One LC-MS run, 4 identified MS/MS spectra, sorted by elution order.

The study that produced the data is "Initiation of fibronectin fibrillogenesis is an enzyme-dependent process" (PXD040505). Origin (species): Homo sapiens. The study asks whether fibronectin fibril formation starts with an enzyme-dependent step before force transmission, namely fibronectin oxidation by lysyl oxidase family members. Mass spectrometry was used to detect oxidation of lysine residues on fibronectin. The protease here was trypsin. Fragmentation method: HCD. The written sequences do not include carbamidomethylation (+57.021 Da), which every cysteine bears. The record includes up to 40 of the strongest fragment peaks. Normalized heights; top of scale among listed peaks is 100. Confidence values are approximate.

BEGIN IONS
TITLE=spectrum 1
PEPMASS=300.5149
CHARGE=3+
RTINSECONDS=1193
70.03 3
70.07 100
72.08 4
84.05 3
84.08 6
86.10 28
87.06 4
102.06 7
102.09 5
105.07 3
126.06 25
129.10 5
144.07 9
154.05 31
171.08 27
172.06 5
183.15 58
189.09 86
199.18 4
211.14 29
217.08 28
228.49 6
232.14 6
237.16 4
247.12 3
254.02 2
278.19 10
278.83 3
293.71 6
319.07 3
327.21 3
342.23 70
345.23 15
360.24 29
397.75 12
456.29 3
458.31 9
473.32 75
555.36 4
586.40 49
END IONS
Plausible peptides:
- SEPLIGRK	strong, 95%
Share of listed intensity explained: 78%
Interpreted peaks: 70.07 (immonium P), 189.09 (a_2), 473.32 (y_4), 342.23 (y_6^2), 183.15 (int. PL-28), 586.40 (y_5), 211.14 (int. PL), 360.24 (y_3), 217.08 (b_2), 86.10 (immonium L/I), 397.75 (y_7-18^2), 102.06 (immonium E), 293.71 (y_5^2), 228.49 (y_6^3), 84.08 (immonium K-17), 129.10 (y_1-18), 237.16 (y_4^2), 456.29 (y_4-17), 84.05 (immonium E-18), 327.21 (int. IGR)

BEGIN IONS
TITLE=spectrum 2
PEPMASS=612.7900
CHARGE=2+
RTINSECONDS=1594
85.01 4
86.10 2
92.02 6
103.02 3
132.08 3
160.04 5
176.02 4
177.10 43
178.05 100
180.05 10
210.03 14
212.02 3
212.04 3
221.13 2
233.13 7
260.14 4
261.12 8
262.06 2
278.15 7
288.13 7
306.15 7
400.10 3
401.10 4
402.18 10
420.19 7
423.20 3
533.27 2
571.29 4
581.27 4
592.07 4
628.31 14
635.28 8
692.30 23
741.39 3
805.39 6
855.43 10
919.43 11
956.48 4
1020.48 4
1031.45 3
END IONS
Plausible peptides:
- FGTNIDLSDDK	strong, 90%
Share of listed intensity explained: 35%
Interpreted peaks: 177.10 (a_2), 692.30 (y_6), 919.43 (y_8), 402.18 (b_4-18), 420.19 (b_4), 278.15 (a_3), 288.13 (b_3-18), 306.15 (b_3), 805.39 (y_7), 1020.48 (y_9), 533.27 (b_5), 86.10 (immonium L/I)

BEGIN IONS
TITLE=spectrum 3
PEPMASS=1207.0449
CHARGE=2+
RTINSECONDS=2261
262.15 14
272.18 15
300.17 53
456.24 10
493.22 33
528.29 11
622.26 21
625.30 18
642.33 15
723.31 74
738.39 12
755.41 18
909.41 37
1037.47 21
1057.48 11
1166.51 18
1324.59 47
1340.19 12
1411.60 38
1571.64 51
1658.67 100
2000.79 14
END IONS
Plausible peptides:
- IWLDNLSCSGTEQSVTECASR	very strong, 99%
Share of listed intensity explained: 98%
Interpreted peaks: 1658.67 (y_15), 723.31 (y_6), 300.17 (b_2), 1571.64 (y_14), 1324.59 (y_12), 1411.60 (y_13), 909.41 (y_8), 493.22 (y_4), 622.26 (y_5), 1037.47 (y_9), 755.41 (b_6), 1166.51 (y_10), 625.30 (b_5-17), 642.33 (b_5), 272.18 (a_2), 262.15 (y_2), 2000.79 (y_18), 738.39 (b_6-17), 528.29 (b_4), 1057.48 (y_19^2), 456.24 (int. LDNL)

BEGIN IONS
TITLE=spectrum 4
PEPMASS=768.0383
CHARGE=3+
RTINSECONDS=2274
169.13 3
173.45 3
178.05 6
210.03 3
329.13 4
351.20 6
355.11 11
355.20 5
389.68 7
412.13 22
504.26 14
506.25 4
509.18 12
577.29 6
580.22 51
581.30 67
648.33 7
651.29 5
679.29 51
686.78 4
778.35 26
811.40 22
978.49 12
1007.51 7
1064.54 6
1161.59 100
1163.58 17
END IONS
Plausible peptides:
- CPGGGPAVVSCVPGPVYAASSGQK	strong, 90%
Share of listed intensity explained: 50%
Interpreted peaks: 1161.59 (y_12), 581.30 (y_12^2), 811.40 (y_8), 504.26 (y_10^2), 648.33 (y_7), 1007.51 (y_10), 1064.54 (y_11), 351.20 (int. VPGP), 577.29 (y_6), 506.25 (y_5)